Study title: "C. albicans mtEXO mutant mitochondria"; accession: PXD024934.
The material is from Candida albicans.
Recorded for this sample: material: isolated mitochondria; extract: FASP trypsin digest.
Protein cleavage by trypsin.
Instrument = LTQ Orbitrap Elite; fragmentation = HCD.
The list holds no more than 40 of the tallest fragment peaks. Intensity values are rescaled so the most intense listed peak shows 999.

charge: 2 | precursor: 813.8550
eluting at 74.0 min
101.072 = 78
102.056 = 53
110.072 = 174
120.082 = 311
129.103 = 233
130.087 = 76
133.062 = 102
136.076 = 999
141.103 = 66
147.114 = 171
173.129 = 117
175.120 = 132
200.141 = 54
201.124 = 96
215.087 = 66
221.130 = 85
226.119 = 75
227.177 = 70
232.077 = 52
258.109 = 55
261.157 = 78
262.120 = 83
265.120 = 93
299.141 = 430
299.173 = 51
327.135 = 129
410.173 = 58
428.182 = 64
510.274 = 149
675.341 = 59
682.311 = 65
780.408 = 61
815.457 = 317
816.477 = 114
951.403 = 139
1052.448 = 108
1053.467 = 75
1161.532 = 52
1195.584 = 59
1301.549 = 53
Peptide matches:
1) YYTFTGPDYEENK (99%)
Modified residues: none
Molecular formula: C75H99N15O26
Calculated mass: 1625.6886 Da
Precursor mass error: +4.2 ppm
Bonds covered: 7 of 12
From protein: Acetyl-CoA carboxylase (ACC1, A0A1D8PRR7)
Species: Candida albicans
Measured neutral mass: 1625.695 Da
Order not shown by the fragments: G6-D8, Y9-E11
Peaks accounted for: y1+ +K 147.114 | y2+ +N 261.157 | y5+ +YEE 682.311 | y8+ +GPD 951.403 | y9+ +T 1052.448 | b2+ +YY 327.135 | b3+ +T 428.182 | y1-H2O+ 129.103 | y1-NH3+ 130.087 | b3-H2O+ 410.173 | a2+ 299.141 | int(YT) 265.120 | immonium E 102.056 | immonium F 120.082 | immonium Y 136.076